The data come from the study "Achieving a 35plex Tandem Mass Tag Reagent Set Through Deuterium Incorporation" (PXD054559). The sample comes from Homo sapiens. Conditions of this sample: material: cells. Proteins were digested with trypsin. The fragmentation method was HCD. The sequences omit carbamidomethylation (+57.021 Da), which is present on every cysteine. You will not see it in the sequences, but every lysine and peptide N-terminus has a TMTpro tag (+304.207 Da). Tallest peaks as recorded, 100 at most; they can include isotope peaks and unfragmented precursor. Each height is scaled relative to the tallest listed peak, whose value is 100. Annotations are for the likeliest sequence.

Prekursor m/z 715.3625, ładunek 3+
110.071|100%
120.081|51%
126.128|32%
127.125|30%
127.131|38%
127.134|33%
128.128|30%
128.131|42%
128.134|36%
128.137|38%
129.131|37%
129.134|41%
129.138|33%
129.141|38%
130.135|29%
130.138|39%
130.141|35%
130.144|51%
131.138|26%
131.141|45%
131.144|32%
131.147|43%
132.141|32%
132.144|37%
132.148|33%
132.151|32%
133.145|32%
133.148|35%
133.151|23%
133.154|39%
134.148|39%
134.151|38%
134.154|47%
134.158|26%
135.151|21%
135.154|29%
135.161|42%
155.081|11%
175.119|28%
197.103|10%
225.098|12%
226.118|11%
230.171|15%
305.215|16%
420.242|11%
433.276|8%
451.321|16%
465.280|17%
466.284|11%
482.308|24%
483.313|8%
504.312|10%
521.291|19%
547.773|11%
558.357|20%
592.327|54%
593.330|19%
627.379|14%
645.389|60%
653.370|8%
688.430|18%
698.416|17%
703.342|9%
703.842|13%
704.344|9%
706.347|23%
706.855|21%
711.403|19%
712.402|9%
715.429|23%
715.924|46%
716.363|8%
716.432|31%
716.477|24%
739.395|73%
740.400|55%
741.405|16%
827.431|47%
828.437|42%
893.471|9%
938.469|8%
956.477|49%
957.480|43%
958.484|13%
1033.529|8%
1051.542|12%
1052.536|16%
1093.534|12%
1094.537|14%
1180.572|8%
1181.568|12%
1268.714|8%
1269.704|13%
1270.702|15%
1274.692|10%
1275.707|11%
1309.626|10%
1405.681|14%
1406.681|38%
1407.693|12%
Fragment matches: 110.071 is Imm-H, 120.081 is Imm-F, 126.128 is reporter, 127.125 is reporter, 127.131 is reporter, 127.134 is reporter, 128.128 is reporter, 128.131 is reporter, 128.134 is reporter, 128.137 is reporter, 129.131 is reporter, 129.134 is reporter, 129.138 is reporter, 129.141 is reporter, 130.135 is reporter, 130.138 is reporter, 130.141 is reporter, 130.144 is reporter, 131.138 is reporter, 131.141 is reporter, 131.144 is reporter, 131.147 is reporter, 132.141 is reporter, 132.144 is reporter, 132.148 is reporter, 132.151 is reporter, 133.145 is reporter, 133.148 is reporter, 133.151 is reporter, 133.154 is reporter, 134.148 is reporter, 134.151 is reporter, 134.154 is reporter, 134.158 is reporter, 135.151 is reporter, 135.154 is reporter, 135.161 is reporter, 155.081 is internal PG, 175.119 is y1, 197.103 is internal SH-CO, 225.098 is internal SH, 226.118 is internal PGA, 305.215 is intact tag, 420.242 is b1, 465.280 is y4-NH3, 466.284 is y4-NH3 iso1, 482.308 is y4, 483.313 is y4 iso1, 521.291 is b2, 592.327 is b3, 593.330 is b3 iso1, 653.370 is y6, 703.342 is y14^2, 703.842 is y14^2 iso1, 704.344 is y14^2 iso2, 711.403 is a4, 712.402 is a4 iso1, 739.395 is b4, 740.400 is b4 iso1, 741.405 is b4 iso2, 827.431 is y8, 828.437 is y8 iso1, 893.471 is b6, 938.469 is y9-H2O, 956.477 is y9, 957.480 is y9 iso1, 958.484 is y9 iso2, 1033.529 is b8-H2O, 1051.542 is b8, 1052.536 is b8 iso1, 1093.534 is y10, 1094.537 is y10 iso1, 1180.572 is y11, 1181.568 is y11 iso1, 1405.681 is y14
Top hit: DTAFPGASHESSGNPPLR
Probability: 99%
Mods: only the fixed ones; Molecular formula: C86[13C]7H143N25[15N]2O31; Precursor error: +1.8 ppm; Neutral mass: 2143.066 Da